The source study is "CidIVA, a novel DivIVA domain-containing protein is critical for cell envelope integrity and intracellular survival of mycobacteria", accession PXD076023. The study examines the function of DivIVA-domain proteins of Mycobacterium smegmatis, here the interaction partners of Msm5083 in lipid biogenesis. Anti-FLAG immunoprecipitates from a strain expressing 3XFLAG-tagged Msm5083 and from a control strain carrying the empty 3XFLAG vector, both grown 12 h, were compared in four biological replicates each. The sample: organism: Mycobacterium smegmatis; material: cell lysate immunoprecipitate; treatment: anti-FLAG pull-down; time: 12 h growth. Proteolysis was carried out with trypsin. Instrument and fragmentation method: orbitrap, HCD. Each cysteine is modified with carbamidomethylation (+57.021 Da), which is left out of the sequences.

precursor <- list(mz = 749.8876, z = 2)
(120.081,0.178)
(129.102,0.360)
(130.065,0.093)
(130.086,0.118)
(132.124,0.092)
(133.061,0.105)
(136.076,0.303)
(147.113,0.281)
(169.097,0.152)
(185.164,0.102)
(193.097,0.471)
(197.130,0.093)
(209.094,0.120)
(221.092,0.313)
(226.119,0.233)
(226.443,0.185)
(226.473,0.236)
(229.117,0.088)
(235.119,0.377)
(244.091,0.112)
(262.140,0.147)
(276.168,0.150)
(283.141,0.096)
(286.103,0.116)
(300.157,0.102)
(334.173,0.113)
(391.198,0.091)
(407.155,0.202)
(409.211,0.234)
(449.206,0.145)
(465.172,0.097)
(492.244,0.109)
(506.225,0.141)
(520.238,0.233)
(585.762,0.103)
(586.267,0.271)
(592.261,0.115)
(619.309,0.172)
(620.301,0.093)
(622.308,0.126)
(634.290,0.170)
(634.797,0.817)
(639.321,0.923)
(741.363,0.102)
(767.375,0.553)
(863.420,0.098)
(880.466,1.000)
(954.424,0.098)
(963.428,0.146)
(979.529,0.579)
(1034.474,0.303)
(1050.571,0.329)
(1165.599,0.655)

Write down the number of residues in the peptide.
Residues: 13.

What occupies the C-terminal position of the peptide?
Arginine, symbol R.

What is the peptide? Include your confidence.
  GYIDAVIQPHETR	99%

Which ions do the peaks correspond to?
136.08	imm. Y
193.10	a2
221.09	b2
226.12	int. QP
229.12	int. ID
235.12	int. PH
276.17	y2
300.16	int. IDA
334.17	b3
449.21	b4
492.24	a5
520.24	b5
619.31	b6
639.32	y5
741.36	prec-NH3²⁺
767.38	y6
880.47	y7
979.53	y8
1050.57	y9
1165.60	y10